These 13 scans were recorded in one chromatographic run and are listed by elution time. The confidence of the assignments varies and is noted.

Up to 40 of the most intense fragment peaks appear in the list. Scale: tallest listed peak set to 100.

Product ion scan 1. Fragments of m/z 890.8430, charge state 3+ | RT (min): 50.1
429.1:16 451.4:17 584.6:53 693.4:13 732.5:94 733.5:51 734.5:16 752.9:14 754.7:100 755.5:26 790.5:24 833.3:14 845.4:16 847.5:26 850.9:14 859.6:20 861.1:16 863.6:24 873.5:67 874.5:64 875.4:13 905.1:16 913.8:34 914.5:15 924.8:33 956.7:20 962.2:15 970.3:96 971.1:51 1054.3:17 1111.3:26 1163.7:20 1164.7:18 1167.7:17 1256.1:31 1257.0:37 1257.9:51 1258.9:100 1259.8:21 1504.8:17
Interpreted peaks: y1+ (451.4), y4+ (732.5), y5+ (845.4), y8+ (1163.7), b5+ (1167.7), b5++ (584.6), b8++ (754.7), b10++ (833.3), b11++ (913.8), b12++ (970.3), b14++ (1054.3), y4+ isotope (733.5), y8+ isotope (1164.7)
Sequences that fit:
1. (+304.21)-SQQSK(+304.21)PQDASC(+57.02)LPALK(+304.21)	probable
Modifications: a TMTpro tag on the N-terminus, a TMTpro tag on K5, carbamidomethylation on C11 and a TMTpro tag on K16; Theoretical neutral mass: 2669.4992 Da; Intensity explained: 41%; Taxon: Homo sapiens

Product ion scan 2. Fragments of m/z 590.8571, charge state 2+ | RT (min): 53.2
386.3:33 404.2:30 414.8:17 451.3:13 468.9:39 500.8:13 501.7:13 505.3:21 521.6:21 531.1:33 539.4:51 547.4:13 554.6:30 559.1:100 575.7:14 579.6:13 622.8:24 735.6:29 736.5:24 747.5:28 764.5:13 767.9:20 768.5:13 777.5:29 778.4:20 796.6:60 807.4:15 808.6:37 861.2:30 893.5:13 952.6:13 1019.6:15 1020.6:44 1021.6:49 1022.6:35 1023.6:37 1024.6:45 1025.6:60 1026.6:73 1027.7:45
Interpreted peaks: y7+ (777.5), b1+ (404.2), b2+ (505.3), b4+ (735.6), b6+ (893.5)
Sequences that fit:
1. (+304.21)-VTVMASLR	probable
Modifications: a TMTpro tag on the N-terminus; Theoretical neutral mass: 1179.6970 Da; Intensity explained: 10%; Taxon: Homo sapiens

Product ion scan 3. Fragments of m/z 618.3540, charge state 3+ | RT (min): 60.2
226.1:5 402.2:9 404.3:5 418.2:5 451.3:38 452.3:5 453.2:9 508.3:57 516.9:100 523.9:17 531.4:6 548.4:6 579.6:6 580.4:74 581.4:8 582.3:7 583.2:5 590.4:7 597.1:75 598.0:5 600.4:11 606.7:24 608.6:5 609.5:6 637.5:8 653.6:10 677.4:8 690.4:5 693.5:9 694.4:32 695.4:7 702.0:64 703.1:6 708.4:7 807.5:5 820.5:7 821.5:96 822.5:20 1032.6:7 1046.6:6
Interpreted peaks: y1+ (451.3), y1++ (226.1), y3+ (694.4), y4+ (807.5), y4++ (404.3), y6+ (1032.6), y6++ (516.9), b4+ (708.4), b5+ (821.5), b7+ (1046.6), b7++ (523.9), b9++ (637.5), b10++ (702.0), y3-NH3+ (677.4), b4-H2O+ (690.4), b5-H2O++ (402.2), y2+ or b8++ (580.4), y1+ isotope (452.3), y3+ isotope (695.4), b5+ isotope (822.5)
Sequences that fit:
1. (+304.21)-NAMSLPQLNEK(+304.21)	confident
Modifications: a TMTpro tag on the N-terminus and a TMTpro tag on K11; Theoretical neutral mass: 1852.0374 Da; Intensity explained: 66%; Taxon: Homo sapiens

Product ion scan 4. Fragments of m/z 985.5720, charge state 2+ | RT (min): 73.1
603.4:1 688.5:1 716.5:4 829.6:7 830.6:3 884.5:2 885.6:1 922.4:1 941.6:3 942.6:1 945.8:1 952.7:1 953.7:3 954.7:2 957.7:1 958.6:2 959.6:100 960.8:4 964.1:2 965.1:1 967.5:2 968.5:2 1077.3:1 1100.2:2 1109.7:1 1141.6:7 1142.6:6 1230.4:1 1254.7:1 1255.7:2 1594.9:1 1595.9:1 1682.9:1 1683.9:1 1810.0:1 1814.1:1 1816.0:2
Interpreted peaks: y10+ (1141.6), b4+ (716.5), b5+ (829.6), b13+ (1682.9), b5+ isotope (830.6), y10+ isotope (1142.6), b13+ isotope (1683.9)
Sequences that fit:
1. (+304.21)-ALNLLPANTQINDIR	probable
Modifications: a TMTpro tag on the N-terminus; Theoretical neutral mass: 1969.1281 Da; Intensity explained: 17%; Taxon: Homo sapiens

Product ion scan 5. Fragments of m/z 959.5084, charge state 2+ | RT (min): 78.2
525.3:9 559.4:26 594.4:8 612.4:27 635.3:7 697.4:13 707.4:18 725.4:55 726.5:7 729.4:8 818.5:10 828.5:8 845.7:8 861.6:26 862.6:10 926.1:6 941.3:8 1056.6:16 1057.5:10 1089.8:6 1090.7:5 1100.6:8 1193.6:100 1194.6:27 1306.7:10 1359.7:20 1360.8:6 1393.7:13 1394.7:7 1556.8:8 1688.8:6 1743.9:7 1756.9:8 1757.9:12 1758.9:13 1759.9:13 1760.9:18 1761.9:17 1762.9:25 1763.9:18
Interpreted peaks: y5+ (559.4), y8+ (818.5), y11+ (1193.6), y12+ (1306.7), y13+ (1393.7), y14+ (1556.8), b2+ (525.3), b3+ (612.4), b4+ (725.4), b7+ (1100.6), b10+ (1359.7), b14+ (1743.9), b3-H2O+ (594.4), b4-H2O+ (707.4), a4+ or y13++ (697.4), b4+ isotope (726.5), y11+ isotope (1194.6), b10+ isotope (1360.8), y13+ isotope (1394.7)
Sequences that fit:
1. (+304.21)-GYSIPFMGSDVSVVR	confident
Modifications: a TMTpro tag on the N-terminus; Theoretical neutral mass: 1916.9991 Da; Intensity explained: 61%; Taxon: Homo sapiens

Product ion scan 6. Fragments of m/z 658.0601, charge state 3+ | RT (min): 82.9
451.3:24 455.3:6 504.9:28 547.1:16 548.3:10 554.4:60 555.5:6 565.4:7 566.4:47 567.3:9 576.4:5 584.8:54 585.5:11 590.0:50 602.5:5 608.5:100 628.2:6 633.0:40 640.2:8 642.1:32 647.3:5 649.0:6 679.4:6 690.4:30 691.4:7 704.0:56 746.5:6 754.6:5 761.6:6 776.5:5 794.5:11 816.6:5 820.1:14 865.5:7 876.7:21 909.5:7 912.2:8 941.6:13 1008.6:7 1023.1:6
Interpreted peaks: y1+ (451.3), y2+ (566.4), y3+ (679.4), y4+ (794.5), y5+ (865.5), b4+ (746.5), b5+ (909.5), b6+ (1008.6), b6++ (504.9), b7++ (554.4), b8++ (590.0), b10++ (704.0), b11++ (761.6), y4-H2O+ (776.5), y2+ isotope (567.3)
Sequences that fit:
1. (+304.21)-TQLVYVVADLDK(+304.21)	probable
Modifications: a TMTpro tag on the N-terminus and a TMTpro tag on K12; Theoretical neutral mass: 1971.1538 Da; Intensity explained: 44%; Taxon: Homo sapiens

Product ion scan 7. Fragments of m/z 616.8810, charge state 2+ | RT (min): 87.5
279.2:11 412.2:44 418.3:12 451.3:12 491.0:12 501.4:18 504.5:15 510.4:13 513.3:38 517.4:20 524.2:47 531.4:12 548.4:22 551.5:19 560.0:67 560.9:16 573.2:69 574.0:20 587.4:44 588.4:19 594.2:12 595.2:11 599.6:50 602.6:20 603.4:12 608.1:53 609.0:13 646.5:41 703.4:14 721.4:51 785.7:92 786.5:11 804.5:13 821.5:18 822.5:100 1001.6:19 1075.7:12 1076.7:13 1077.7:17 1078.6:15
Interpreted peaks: y5+ (587.4), b1+ (418.3), b2+ (531.4), b3+ (646.5), b6+ (1001.6), b2-H2O+ (513.3), precursor-H2O++ (608.1), y5+ isotope (588.4)
Sequences that fit:
1. (+304.21)-ILDLLEGR	likely
2. (+304.21)-LLDLDALR	unlikely

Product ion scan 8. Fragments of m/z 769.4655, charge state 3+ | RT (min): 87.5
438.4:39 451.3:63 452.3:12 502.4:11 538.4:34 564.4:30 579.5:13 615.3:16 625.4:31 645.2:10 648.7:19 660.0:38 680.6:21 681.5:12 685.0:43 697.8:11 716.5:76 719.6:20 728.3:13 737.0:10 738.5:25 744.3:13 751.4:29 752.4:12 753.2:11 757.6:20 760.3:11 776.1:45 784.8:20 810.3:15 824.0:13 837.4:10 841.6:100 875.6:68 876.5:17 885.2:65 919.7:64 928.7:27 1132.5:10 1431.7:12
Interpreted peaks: y1+ (451.3), y2+ (538.4), y3+ (625.4), y4+ (738.5), b8++ (564.4), b10++ (685.0), b11++ (728.3), b12++ (784.8), b13++ (841.6), b14++ (885.2), b15++ (928.7), b11-H2O++ (719.6), b12-H2O++ (776.1), b15-H2O++ (919.7), y1+ isotope (452.3)
Sequences that fit:
1. (+304.21)-VIAPVDEVQISILSSK(+304.21)	probable
Modifications: a TMTpro tag on the N-terminus and a TMTpro tag on K16; Theoretical neutral mass: 2305.3754 Da; Intensity explained: 53%; Taxon: Homo sapiens

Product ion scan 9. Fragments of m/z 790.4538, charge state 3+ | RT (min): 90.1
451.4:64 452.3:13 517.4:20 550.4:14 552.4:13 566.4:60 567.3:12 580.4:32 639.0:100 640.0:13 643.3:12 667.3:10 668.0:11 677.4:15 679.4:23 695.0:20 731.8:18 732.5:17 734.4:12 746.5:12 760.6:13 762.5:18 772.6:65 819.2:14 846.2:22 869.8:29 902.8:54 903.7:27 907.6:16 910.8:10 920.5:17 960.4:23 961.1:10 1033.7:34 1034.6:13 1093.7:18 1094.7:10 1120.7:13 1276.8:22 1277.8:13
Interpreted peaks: y1+ (451.4), y2+ (566.4), y3+ (679.4), y5+ (907.6), y7+ (1093.7), b4+ (734.4), b6+ (920.5), b7+ (1033.7), b8+ (1120.7), b10+ (1276.8), b10++ (639.0), b12++ (731.8), b14++ (846.2), b15++ (902.8), b16++ (960.4), b9-H2O++ (580.4), y1+ isotope (452.3), y2+ isotope (567.3), b7+ isotope (1034.6), y7+ isotope (1094.7), b10+ isotope (1277.8)
Sequences that fit:
1. (+304.21)-STLQSVISGVGELDLDK(+304.21)	confident
Modifications: a TMTpro tag on the N-terminus and a TMTpro tag on K17; Theoretical neutral mass: 2368.3347 Da; Intensity explained: 63%; Taxon: Homo sapiens

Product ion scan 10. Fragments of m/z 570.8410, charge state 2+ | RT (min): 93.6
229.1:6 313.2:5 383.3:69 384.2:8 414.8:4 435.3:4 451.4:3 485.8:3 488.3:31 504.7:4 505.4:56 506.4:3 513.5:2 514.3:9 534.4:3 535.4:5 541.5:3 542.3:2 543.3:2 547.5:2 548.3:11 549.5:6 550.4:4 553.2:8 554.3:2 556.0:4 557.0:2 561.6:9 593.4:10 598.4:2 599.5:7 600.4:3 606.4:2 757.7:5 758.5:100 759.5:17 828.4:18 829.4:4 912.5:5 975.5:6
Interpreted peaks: y2+ (229.1), y4+ (383.3), y6+ (593.4), b2+ (548.3), b4+ (758.5), b6+ (912.5), precursor-H2O++ (561.6), y4+ isotope (384.2), b4+ isotope (759.5)
Sequences that fit:
1. (+304.21)-GWPLPGPL	likely

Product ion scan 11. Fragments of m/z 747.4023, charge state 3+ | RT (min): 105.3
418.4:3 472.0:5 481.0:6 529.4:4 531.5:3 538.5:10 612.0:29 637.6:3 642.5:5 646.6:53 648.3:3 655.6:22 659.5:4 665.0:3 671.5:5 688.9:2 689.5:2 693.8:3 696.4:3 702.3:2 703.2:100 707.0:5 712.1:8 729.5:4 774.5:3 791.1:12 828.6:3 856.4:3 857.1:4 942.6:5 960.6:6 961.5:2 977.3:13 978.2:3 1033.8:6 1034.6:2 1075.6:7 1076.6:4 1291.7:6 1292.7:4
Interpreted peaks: y4+ (529.4), y5+ (642.5), y7+ (828.6), b8++ (671.5), b9++ (707.0), b12++ (856.4), b14++ (977.3), b15++ (1033.8), b11-H2O++ (791.1)
Sequences that fit:
1. (+304.21)-NIWDSEEYASVLQLLR	probable
Modifications: a TMTpro tag on the N-terminus; Theoretical neutral mass: 2239.1809 Da; Intensity explained: 15%; Taxon: Homo sapiens

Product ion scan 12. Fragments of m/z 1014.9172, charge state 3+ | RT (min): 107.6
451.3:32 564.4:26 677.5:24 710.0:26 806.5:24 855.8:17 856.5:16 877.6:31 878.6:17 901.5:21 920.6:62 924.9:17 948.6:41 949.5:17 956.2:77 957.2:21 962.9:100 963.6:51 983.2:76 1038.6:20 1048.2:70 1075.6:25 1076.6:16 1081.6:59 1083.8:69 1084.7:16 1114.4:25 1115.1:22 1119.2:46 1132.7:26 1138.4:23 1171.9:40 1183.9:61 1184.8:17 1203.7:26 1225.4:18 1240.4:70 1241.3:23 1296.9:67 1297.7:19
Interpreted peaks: y1+ (451.3), y2+ (564.4), y3+ (677.5), y4+ (806.5), y5+ (877.6), y6+ (948.6), b7+ (1075.6), b14++ (855.8), b18++ (1048.2), b19++ (1083.8), b20++ (1119.2), b21++ (1183.9), b22++ (1240.4), b23++ (1296.9), b15++ or y15++ (920.6), y16++ or b16++ (956.2), y8+ or b8+ (1132.7), b9+ or y9+ (1203.7), y5+ isotope (878.6), y6+ isotope (949.5), b7+ isotope (1076.6)
Sequences that fit:
1. (+304.21)-DDQVTVIGAGVTLHEALAAAELLK(+304.21)	confident
Modifications: a TMTpro tag on the N-terminus and a TMTpro tag on K24; Theoretical neutral mass: 3041.7258 Da; Intensity explained: 58%; Taxon: Homo sapiens

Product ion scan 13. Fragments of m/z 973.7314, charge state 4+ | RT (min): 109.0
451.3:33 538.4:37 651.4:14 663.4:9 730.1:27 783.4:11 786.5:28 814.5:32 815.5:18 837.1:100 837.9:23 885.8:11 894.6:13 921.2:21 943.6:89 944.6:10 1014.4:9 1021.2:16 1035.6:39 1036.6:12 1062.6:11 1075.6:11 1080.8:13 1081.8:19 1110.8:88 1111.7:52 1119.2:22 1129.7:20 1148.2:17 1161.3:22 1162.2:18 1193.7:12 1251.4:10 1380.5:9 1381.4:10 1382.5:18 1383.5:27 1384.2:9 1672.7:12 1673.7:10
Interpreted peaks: y1+ (451.3), y2+ (538.4), y3+ (651.4), y4+ (814.5), y16++ (1110.8), y17++ (1161.3), b4+ (783.4), b10++ (730.1), b11++ (786.5), b12+ (1672.7), b12++ (837.1), b21++ (1382.5), y4+ isotope (815.5), b12+ isotope (1673.7)
Sequences that fit:
1. (+304.21)-AMFESQSEDELTPFDMSIQC(+57.02)IQSVYISK(+304.21)	probable
Modifications: a TMTpro tag on the N-terminus, carbamidomethylation on C20 and a TMTpro tag on K28; Theoretical neutral mass: 3890.8914 Da; Intensity explained: 47%; Taxon: Homo sapiens

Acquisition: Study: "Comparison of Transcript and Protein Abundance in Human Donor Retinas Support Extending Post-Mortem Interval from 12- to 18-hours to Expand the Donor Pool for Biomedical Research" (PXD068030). The sample comes from Homo sapiens. Sample details: material: retina (macular punch inferior to fovea); mixed in multiplex: post-mortem interval 12 h and 18 h, 7 donors; fraction: high pH fraction 30% acetonitrile. Proteolytic enzyme: trypsin. Tandem mass spectra were obtained on Orbitrap Eclipse by means of CID fragmentation. The fragment scans are low resolution (about ±0.5 m/z).